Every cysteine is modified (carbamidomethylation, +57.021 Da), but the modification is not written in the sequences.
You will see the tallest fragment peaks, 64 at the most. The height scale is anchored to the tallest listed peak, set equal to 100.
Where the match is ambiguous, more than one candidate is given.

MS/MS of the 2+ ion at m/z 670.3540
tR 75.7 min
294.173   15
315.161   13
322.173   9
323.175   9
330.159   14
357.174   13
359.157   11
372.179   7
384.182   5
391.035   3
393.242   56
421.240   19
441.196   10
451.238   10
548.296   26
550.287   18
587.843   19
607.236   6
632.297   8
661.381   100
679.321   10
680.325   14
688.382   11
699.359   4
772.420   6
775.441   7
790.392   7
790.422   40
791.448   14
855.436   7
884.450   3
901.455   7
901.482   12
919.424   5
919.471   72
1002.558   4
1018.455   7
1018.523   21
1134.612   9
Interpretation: [-17.0265]-QPIVEEISNSIK
Conf.: probable
Modified residues: cyclisation to pyroglutamate on the N-terminus; Formula: C59H98N14O21; Calculated mass: 1338.7031 Da; Mass error: -7.2 ppm; Explained intensity: 52%; Measured neutral mass: 1338.693 Da
Ions assigned:
294.173   15 <unassigned>
315.161   13 <internal ISN>
322.173   9 <b3+>
323.175   9 <unassigned>
330.159   14 <internal EIS>
357.174   13 <unassigned>
359.157   11 <unassigned>
372.179   7 <unassigned>
384.182   5 <unassigned>
391.035   3 <unassigned>
393.242   56 <unassigned>
421.240   19 <b4+>
441.196   10 <unassigned>
451.238   10 <unassigned>
548.296   26 <y5+>
550.287   18 <unassigned>
587.843   19 <unassigned>
607.236   6 <unassigned>
632.297   8 <unassigned>
661.381   100 <y6+>
679.321   10 <b6+>
680.325   14 <unassigned>
688.382   11 <unassigned>
699.359   4 <unassigned>
772.420   6 <unassigned>
775.441   7 <unassigned>
790.392   7 <unassigned>
790.422   40 <y7+>
791.448   14 <unassigned>
855.436   7 <unassigned>
884.450   3 <unassigned>
901.455   7 <y8-H2O+>
901.482   12 <unassigned>
919.424   5 <unassigned>
919.471   72 <y8+>
1002.558   4 <unassigned>
1018.455   7 <unassigned>
1018.523   21 <y9+>
1134.612   9 <unassigned>

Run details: Protease for the digest: trypsin.